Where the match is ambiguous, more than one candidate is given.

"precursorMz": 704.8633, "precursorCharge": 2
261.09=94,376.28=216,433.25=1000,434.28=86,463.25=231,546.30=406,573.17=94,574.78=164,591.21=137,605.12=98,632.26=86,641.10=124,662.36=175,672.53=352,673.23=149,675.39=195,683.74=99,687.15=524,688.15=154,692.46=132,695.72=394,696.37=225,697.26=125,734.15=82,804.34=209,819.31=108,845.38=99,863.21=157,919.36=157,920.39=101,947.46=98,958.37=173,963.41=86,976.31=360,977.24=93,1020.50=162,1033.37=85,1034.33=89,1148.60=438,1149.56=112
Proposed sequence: IM[Oxidation]QTDEEIGK[TMT6plex]
P(correct): 99%
Calculated mass: 1407.7118 Da
Share of listed intensity explained: 62%
Cleavages seen: 8 of 9
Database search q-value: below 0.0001
Protein's organism: Homo sapiens
Peaks accounted for:
ion	m/z
y1	376.28
y2	433.25
y3	546.30
y4	675.39
y5	804.34
y6	919.36
y7	1020.50
y8	1148.60
y8(2+)	574.78
b2	261.09
b5	605.12
b6	734.15
b7	863.21
b8	976.31
b9	1033.37
b7-H2O	845.38
b8-H2O	958.37
prec-H2O(2+)	695.72
y2 iso1	434.28
y6 iso1	920.39
b8 iso1	977.24
y8 iso1	1149.56

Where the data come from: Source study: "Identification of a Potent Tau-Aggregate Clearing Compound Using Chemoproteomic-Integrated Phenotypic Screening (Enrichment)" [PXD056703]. The biological source of the sample is Homo sapiens. Conditions of this sample: strain: SH-SY5Y; material: cell lysate; extract: streptavidin enrichment of probe-labelled proteins. The sample was digested using trypsin. Measured on Orbitrap Fusion Lumos (CID). Fragment m/z values are accurate only to about 0.5.